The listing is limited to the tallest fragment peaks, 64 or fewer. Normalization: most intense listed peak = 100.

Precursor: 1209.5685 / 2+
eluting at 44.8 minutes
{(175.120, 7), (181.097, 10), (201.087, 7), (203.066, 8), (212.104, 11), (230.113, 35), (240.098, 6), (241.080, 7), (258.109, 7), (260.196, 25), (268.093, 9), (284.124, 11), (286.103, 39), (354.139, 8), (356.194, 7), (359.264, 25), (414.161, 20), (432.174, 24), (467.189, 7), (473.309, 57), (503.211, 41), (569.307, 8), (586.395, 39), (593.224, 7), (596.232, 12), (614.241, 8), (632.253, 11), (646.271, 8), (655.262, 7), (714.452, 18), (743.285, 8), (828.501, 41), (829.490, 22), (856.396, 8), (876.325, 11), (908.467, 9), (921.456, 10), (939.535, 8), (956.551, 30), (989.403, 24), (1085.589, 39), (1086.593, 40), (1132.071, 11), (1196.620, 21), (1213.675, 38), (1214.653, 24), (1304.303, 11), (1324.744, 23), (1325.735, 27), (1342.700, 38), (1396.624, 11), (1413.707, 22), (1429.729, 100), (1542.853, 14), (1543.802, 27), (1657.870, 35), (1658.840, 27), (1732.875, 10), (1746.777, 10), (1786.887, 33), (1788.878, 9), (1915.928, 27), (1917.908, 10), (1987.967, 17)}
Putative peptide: DSTQAEEDLSEQEQNQLNVLK (almost certain)
Modified residues: none; Theoretical neutral mass: 2417.1194 Da; Share of listed intensity explained: 63%; Cleavages seen: 15 of 20; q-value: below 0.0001; Protein match: Nitric oxide-associated protein 1 (NOA1, Q8NC60); Residues: 410-430; Precursor neutral mass: 2417.122 Da; Residues the ladder does not order: D1-S2, T3-Q4, E7-D8, E11-Q12, L20-K21
Marked peaks:
ion	m/z
AE internal	201.087
b2	203.066
TQ-H2O internal	212.104
TQ internal	230.113
EQ-H2O internal	240.098
EQ internal	258.109
y2	260.196
b3-H2O	286.103
NQL internal	356.194
y3	359.264
b4-H2O	414.161
b4	432.174
y4	473.309
b5	503.211
y5	586.395
b6-H2O	614.241
b6	632.253
y6	714.452
b7-H2O	743.285
y7	828.501
b8	876.325
y8-NH3	939.535
y8	956.551
b9	989.403
y9	1085.589
y9 M+1	1086.593
y10-NH3	1196.620
y11	1342.700
y12	1429.729
y15	1786.887
y16	1915.928

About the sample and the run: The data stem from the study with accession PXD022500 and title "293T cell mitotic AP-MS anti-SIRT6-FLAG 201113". The analysed material came from Homo sapiens. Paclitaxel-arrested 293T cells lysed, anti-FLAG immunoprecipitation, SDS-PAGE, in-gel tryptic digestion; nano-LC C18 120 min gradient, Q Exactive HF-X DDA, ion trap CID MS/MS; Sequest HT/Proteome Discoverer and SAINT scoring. Digested with trypsin. MS2 fragmentation method: HCD.